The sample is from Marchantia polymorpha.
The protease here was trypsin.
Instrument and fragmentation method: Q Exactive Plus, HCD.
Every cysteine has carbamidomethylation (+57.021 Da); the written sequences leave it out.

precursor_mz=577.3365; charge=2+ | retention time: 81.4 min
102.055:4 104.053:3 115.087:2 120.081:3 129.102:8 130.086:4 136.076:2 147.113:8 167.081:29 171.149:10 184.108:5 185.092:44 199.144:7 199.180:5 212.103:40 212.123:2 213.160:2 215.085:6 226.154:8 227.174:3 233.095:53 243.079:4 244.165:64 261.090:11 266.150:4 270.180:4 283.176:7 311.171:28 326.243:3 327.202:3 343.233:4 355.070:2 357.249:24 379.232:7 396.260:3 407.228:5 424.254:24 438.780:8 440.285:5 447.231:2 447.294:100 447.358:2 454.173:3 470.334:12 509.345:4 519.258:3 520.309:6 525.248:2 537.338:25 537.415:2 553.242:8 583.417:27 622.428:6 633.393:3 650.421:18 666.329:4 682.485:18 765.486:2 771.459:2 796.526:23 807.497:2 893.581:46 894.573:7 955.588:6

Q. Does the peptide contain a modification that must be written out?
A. Nope.

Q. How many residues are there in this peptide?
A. The peptide is 10 residues long.

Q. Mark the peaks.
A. 147.113 y1, 244.165 y2, 357.249 y3, 470.334 y4, 583.417 y5, 682.485 y6, 796.526 y7, 893.581 y8, 447.294 y8++, 261.090 b2, 129.102 y1-H2O, 130.086 y1-NH3, 226.154 y2-H2O, 438.780 y8-NH3++, 243.079 b2-H2O, 454.173 b4-H2O, 553.242 b5-H2O, 666.329 b6-H2O, 102.055 a1, 233.095 a2, 184.108 int PN-CO, 199.180 int LI-CO, 212.103 int PN, 213.160 int VL, 227.174 int LI, 311.171 int PNV, 326.243 int VLI, 327.202 int NVL, 424.254 int PNVL, 440.285 int NVLI, 537.338 int PNVLI, 650.421 int PNVLIL, 104.053 immonium M

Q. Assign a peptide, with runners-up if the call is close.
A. EMPNVLILPK, 99%